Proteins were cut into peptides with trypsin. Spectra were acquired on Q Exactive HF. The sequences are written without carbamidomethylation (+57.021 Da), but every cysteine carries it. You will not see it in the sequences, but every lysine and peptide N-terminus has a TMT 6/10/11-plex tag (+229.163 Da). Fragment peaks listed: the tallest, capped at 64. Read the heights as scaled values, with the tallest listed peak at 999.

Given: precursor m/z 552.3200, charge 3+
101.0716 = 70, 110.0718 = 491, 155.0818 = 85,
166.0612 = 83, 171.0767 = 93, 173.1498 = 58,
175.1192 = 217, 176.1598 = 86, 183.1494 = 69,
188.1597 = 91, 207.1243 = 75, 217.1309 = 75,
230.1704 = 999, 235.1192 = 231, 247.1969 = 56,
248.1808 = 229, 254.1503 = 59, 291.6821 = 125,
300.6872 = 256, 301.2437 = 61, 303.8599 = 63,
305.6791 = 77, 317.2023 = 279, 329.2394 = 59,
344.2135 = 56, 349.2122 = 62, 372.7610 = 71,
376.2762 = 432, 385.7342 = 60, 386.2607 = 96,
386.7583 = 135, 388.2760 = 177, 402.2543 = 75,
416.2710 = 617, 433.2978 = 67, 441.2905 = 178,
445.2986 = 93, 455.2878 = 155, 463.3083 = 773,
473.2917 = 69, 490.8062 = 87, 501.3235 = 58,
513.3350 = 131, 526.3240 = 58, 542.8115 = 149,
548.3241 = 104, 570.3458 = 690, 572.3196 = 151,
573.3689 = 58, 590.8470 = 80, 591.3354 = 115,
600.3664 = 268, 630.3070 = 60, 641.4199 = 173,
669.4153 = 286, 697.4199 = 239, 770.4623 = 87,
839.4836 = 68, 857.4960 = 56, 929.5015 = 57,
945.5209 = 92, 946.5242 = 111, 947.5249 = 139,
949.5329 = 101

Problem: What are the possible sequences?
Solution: SVPGVTSTPHSK
Confidence: 0.90

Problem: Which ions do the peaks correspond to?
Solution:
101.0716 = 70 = none, 110.0718 = 491 = H immonium, 155.0818 = 85 = internal PG,
166.0612 = 83 = none, 171.0767 = 93 = none, 173.1498 = 58 = none,
175.1192 = 217 = none, 176.1598 = 86 = none, 183.1494 = 69 = none,
188.1597 = 91 = none, 207.1243 = 75 = internal PH-CO, 217.1309 = 75 = none,
230.1704 = 999 = whole tag, 235.1192 = 231 = internal PH, 247.1969 = 56 = none,
248.1808 = 229 = none, 254.1503 = 59 = internal VPG, 291.6821 = 125 = y3-H2O^2,
300.6872 = 256 = y3^2, 301.2437 = 61 = none, 303.8599 = 63 = none,
305.6791 = 77 = none, 317.2023 = 279 = b1, 329.2394 = 59 = none,
344.2135 = 56 = none, 349.2122 = 62 = y4^2, 372.7610 = 71 = none,
376.2762 = 432 = y1, 385.7342 = 60 = none, 386.2607 = 96 = none,
386.7583 = 135 = none, 388.2760 = 177 = a2, 402.2543 = 75 = none,
416.2710 = 617 = b2, 433.2978 = 67 = none, 441.2905 = 178 = none,
445.2986 = 93 = y2-H2O, 455.2878 = 155 = none, 463.3083 = 773 = y2,
473.2917 = 69 = none, 490.8062 = 87 = none, 501.3235 = 58 = none,
513.3350 = 131 = none, 526.3240 = 58 = none, 542.8115 = 149 = none,
548.3241 = 104 = none, 570.3458 = 690 = b4, 572.3196 = 151 = none,
573.3689 = 58 = none, 590.8470 = 80 = none, 591.3354 = 115 = none,
600.3664 = 268 = y3, 630.3070 = 60 = none, 641.4199 = 173 = a5,
669.4153 = 286 = b5, 697.4199 = 239 = y4, 770.4623 = 87 = b6,
839.4836 = 68 = b7-H2O, 857.4960 = 56 = b7, 929.5015 = 57 = none,
945.5209 = 92 = none, 946.5242 = 111 = none, 947.5249 = 139 = none,
949.5329 = 101 = none

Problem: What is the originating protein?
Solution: PALM2-AKAP2 fusion protein (Pakap, O54931), residues 208 to 219.

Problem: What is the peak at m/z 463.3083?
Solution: At m/z 463.3083: y2, corresponding to the last 2 residues (SK), charge 1+.